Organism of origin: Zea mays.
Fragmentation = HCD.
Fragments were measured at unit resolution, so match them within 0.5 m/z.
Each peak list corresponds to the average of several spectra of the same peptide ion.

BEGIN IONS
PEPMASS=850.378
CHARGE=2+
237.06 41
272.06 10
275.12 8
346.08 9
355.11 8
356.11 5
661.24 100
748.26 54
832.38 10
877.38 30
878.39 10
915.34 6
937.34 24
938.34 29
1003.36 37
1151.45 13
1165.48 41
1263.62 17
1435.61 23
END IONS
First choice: YTGDVSLSESPEC[+57.0215]QK
Confidence: 0.90
Formula: C70H110N18O29S
Theoretical neutral mass: 1698.7407 Da
Share of listed intensity explained: 60%
Annotated peaks: {"y5": 661.24, "y6": 748.26, "a2": 237.06, "y7": 877.38, "y13": 1435.61, "y11": 1263.62, "y7 13C": 878.39, "y2": 275.12}